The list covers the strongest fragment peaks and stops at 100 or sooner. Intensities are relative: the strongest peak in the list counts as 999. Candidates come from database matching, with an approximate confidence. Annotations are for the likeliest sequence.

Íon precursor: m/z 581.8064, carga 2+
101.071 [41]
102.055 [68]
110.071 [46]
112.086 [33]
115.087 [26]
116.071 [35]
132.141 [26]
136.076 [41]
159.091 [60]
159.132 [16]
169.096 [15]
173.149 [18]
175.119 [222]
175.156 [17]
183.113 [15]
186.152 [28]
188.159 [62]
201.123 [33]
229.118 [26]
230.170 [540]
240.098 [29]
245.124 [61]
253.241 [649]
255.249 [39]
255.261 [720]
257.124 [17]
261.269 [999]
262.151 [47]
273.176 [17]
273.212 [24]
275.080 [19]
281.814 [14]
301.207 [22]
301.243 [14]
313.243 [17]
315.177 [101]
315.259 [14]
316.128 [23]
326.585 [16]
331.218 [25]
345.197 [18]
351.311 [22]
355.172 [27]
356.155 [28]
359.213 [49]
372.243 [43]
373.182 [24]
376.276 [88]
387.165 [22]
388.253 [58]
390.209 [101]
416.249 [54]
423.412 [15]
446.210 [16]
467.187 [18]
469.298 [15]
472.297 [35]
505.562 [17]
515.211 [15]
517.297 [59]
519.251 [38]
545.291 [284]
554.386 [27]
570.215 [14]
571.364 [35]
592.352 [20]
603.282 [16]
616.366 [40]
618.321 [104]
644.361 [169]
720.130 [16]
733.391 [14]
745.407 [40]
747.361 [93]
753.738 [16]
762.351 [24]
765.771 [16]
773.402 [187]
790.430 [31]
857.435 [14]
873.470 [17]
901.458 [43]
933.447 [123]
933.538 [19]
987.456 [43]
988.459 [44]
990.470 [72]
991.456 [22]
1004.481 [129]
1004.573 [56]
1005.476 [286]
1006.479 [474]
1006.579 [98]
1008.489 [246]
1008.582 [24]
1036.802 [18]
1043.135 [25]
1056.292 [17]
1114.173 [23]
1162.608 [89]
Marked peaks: {"175.119": "y1", "262.151": "y2", "390.209": "y3", "519.251": "y4", "618.321": "y5", "747.361": "y6", "416.249": "b1", "545.291": "b2", "644.361": "b3", "773.402": "b4", "901.458": "b5", "245.124": "y2-NH3", "373.182": "y3-NH3", "388.253": "a1", "517.297": "a2", "616.366": "a3", "745.407": "a4", "873.470": "a5", "1162.608": "precursor", "101.071": "imm(Q)", "102.055": "imm(E)", "112.086": "imm(R-NH3)", "159.091": "imm(W)", "230.170": "tag ion"}
Rank 1: [TMT6plex]-WEVEQSR (0.99)
PTMs: a TMT 6/10/11-plex tag on the N-terminus
Calculated mass: 1161.5981 Da
Error: +0.1 ppm
Matched intensity: 31%
Bonds covered: 6 of 6
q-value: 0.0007
Protein match: Drebrin-like protein (MGAL_10B017490, A0A8B6H197)
Position in protein: 252-258
Measured neutral mass: 1161.598 Da

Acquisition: This one is from Mytilus galloprovincialis. Recorded for this sample: run type: fraction series; material: gills; mixed conditions: control, solvent control (acetone) and TDCPP 10 µg/L at 7 and 28 days; extract: high pH reversed-phase peptide fraction; fraction: fraction 3. Peptides were generated by digestion with trypsin. Note that the instrument was LTQ Orbitrap Elite.